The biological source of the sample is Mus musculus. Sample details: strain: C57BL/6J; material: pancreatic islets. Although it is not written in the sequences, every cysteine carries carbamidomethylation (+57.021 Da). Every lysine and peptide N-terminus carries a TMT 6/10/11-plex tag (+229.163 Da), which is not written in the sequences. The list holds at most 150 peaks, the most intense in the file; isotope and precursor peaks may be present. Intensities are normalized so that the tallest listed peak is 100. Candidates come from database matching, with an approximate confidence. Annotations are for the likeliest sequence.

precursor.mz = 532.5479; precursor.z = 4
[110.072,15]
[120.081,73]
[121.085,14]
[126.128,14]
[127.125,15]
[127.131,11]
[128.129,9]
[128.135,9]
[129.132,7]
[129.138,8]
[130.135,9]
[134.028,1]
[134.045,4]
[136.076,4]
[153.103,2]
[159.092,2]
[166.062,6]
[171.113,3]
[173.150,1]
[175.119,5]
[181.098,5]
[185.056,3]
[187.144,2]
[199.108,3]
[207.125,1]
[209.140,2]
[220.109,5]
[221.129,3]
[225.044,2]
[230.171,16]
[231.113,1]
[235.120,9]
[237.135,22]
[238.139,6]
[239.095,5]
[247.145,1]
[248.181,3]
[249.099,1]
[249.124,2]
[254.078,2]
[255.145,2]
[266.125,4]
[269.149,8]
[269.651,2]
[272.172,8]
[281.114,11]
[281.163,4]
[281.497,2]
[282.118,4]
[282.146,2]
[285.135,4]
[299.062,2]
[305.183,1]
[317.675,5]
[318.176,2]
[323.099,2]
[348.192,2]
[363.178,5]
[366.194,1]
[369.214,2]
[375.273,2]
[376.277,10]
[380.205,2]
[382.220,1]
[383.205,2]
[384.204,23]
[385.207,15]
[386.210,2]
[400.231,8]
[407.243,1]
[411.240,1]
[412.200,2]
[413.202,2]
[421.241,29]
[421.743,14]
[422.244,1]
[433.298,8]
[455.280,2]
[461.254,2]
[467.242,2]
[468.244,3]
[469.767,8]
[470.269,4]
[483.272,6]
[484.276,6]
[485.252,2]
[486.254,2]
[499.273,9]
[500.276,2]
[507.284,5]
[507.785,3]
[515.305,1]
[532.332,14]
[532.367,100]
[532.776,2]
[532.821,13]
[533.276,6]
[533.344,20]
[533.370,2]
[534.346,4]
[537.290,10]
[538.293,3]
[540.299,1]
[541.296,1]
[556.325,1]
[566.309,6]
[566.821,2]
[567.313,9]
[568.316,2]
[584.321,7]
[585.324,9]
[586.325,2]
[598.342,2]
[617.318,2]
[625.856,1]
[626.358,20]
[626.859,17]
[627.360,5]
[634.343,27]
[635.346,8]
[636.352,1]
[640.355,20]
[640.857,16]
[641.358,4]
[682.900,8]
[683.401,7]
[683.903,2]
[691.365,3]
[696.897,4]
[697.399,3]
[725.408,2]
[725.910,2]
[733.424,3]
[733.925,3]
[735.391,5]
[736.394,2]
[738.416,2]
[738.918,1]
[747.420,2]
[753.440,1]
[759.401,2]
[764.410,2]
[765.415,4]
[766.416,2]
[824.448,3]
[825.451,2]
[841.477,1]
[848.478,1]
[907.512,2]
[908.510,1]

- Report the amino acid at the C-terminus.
  R, that is, arginine.

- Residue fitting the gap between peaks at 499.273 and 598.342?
  With a residue mass of 99.068, valine (V) matches the gap of 99.069.

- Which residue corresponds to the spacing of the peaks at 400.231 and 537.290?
  The interval measures 137.059 and matches histidine (H), residue mass 137.059.

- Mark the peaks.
  110.072 = Imm-H, 120.081 = Imm-F, 121.085 = Imm-F isotope, 126.128 = reporter ion, 127.125 = reporter ion, 127.131 = reporter ion, 128.129 = reporter ion, 128.135 = reporter ion, 129.132 = reporter ion, 129.138 = reporter ion, 130.135 = reporter ion, 171.113 = internal TP-CO, 175.119 = y1+, 181.098 = internal TP-H2O, 199.108 = internal TP, 207.125 = internal PH-CO, 230.171 = tag ion, 235.120 = internal PH, 255.145 = y2-NH3+, 266.125 = internal HQ, 269.149 = y4++, 269.651 = y4++ isotope, 272.172 = y2+, 317.675 = y5++, 318.176 = y5++ isotope, 363.178 = internal PHQ, 382.220 = y3-H2O+, 383.205 = y3-NH3+, 400.231 = y3+, 421.241 = b6++, 421.743 = b6++ isotope, 422.244 = b6++ 2nd isotope, 461.254 = b7-NH3++, 469.767 = b7++, 470.269 = b7++ isotope, 499.273 = b3+, 500.276 = b3+ isotope, 537.290 = y4+, 538.293 = y4+ isotope, 566.821 = b9++, 598.342 = b4+, 617.318 = y5-NH3+, 634.343 = y5+, 635.346 = y5+ isotope, 636.352 = y5+ 2nd isotope, 640.355 = b10++, 640.857 = b10++ isotope, 641.358 = b10++ 2nd isotope, 696.897 = b11++, 697.399 = b11++ isotope, 735.391 = y6+, 736.394 = y6+ isotope, 738.416 = b12-H2O++, 738.918 = b12-H2O++ isotope, 747.420 = b12++, 765.415 = y13++, 824.448 = b6-NH3+, 825.451 = b6-NH3+ isotope, 841.477 = b6+, 848.478 = y7+

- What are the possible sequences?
  PGN(+0.98)VSRPPPFLTPHQPR
Est. probability: 0.99

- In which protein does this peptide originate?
  Lipase maturation factor 2 (Lmf2, Q8C3X8), residues 486 to 502.

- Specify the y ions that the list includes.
  y1, y2, y3, y4, y5, y6, y7 and y13.

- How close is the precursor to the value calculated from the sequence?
  Calculation gives m/z 532.5470, hence an error of +1.7 ppm.

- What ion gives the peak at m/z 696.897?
  Assignment for m/z 696.897: b11++, i.e. the first 11 residues (PGNVSRPPPFL), charge 2+.